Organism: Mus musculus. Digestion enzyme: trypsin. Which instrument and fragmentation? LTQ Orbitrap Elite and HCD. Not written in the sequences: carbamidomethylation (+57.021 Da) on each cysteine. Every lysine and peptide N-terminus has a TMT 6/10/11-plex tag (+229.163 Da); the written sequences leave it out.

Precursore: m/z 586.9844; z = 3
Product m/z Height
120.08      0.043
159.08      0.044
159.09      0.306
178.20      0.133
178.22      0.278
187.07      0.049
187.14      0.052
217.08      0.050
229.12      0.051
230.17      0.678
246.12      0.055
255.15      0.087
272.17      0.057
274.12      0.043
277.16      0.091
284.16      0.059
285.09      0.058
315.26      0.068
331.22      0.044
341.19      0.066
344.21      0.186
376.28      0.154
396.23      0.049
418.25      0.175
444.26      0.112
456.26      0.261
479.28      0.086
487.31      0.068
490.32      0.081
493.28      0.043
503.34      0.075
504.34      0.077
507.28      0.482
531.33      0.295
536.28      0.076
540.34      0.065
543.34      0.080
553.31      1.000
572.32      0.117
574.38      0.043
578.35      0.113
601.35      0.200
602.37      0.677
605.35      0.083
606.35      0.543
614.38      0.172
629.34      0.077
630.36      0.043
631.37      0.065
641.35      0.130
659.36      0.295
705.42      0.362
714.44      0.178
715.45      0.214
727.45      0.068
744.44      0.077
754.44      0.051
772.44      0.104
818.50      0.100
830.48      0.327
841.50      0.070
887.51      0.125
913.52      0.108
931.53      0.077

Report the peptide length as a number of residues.
The peptide has 13 residues.

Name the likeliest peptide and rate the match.
NYVVLSWDPPSPR, firm

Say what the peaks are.
159.09 W immonium, 230.17 whole tag, 255.15 y2-NH3, 272.17 y2, 277.16 y5^2+, 344.21 b1, 456.26 y4, 479.28 a2, 507.28 b2, 536.28 y5-NH3, 553.31 y5, 578.35 a3, 606.35 b3, 705.42 b4, 818.50 b5